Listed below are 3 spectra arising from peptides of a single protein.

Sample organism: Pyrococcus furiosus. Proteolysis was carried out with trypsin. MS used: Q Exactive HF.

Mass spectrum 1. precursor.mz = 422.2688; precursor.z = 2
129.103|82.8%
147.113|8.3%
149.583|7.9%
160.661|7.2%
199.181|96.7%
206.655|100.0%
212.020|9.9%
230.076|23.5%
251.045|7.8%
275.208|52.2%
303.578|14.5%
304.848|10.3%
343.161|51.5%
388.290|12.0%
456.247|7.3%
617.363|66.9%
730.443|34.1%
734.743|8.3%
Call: IINDIKK
Confidence: 98%
Ions assigned:
129.103|82.8% = y1-H2O
147.113|8.3% = y1
149.583|7.9% = n/a
160.661|7.2% = n/a
199.181|96.7% = a2
206.655|100.0% = n/a
212.020|9.9% = n/a
230.076|23.5% = int ND
251.045|7.8% = n/a
275.208|52.2% = y2
303.578|14.5% = n/a
304.848|10.3% = n/a
343.161|51.5% = int IND
388.290|12.0% = y3
456.247|7.3% = b4
617.363|66.9% = y5
730.443|34.1% = y6
734.743|8.3% = n/a

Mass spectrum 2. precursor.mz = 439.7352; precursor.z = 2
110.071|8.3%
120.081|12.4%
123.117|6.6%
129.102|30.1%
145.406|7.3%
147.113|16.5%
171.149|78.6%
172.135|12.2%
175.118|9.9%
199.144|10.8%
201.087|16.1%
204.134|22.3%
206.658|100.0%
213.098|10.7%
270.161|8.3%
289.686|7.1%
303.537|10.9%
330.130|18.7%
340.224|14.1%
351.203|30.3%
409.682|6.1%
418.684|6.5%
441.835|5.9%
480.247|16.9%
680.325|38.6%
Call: VVAEEFGK
Confidence: 99%
Ions assigned:
110.071|8.3% = n/a
120.081|12.4% = Imm-F
123.117|6.6% = n/a
129.102|30.1% = y1-H2O
145.406|7.3% = n/a
147.113|16.5% = y1
171.149|78.6% = a2
172.135|12.2% = n/a
175.118|9.9% = n/a
199.144|10.8% = b2
201.087|16.1% = int AE
204.134|22.3% = y2
206.658|100.0% = n/a
213.098|10.7% = n/a
270.161|8.3% = n/a
289.686|7.1% = n/a
303.537|10.9% = n/a
330.130|18.7% = int AEE
340.224|14.1% = n/a
351.203|30.3% = y3
409.682|6.1% = n/a
418.684|6.5% = n/a
441.835|5.9% = n/a
480.247|16.9% = y4
680.325|38.6% = y6

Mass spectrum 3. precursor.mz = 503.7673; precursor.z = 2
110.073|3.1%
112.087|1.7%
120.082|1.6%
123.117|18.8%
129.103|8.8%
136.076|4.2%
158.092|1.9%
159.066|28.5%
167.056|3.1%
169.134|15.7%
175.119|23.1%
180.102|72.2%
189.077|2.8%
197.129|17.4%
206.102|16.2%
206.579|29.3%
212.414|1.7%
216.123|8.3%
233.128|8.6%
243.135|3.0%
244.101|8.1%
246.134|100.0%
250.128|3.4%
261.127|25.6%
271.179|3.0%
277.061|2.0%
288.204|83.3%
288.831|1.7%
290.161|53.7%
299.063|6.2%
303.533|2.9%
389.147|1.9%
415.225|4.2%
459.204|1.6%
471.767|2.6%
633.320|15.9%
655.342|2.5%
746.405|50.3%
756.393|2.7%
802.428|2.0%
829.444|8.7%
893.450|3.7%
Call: LM(+15.99)LETDLR
Confidence: 99%
Ions assigned:
110.073|3.1% = n/a
112.087|1.7% = Imm-R-NH3
120.082|1.6% = n/a
123.117|18.8% = n/a
129.103|8.8% = n/a
136.076|4.2% = n/a
158.092|1.9% = y1-NH3
159.066|28.5% = n/a
167.056|3.1% = n/a
169.134|15.7% = n/a
175.119|23.1% = y1
180.102|72.2% = n/a
189.077|2.8% = n/a
197.129|17.4% = b2-CH4SO
206.102|16.2% = n/a
206.579|29.3% = n/a
212.414|1.7% = n/a
216.123|8.3% = n/a
233.128|8.6% = n/a
243.135|3.0% = n/a
244.101|8.1% = n/a
246.134|100.0% = n/a
250.128|3.4% = n/a
261.127|25.6% = b2
271.179|3.0% = y2-NH3
277.061|2.0% = n/a
288.204|83.3% = y2
288.831|1.7% = n/a
290.161|53.7% = n/a
299.063|6.2% = n/a
303.533|2.9% = n/a
389.147|1.9% = n/a
415.225|4.2% = n/a
459.204|1.6% = n/a
471.767|2.6% = parent-CH4SO++
633.320|15.9% = y5
655.342|2.5% = n/a
746.405|50.3% = y6
756.393|2.7% = n/a
802.428|2.0% = n/a
829.444|8.7% = y7-CH4SO
893.450|3.7% = y7

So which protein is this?
Related to inosine monophosphate dehydrogenase (PF0321, Q8U3Y0).

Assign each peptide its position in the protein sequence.
LMLETDLR (91-98), VVAEEFGK (122-129), IINDIKK (293-299).

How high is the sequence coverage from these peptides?
Coverage by residue: 23 of 392 (6%).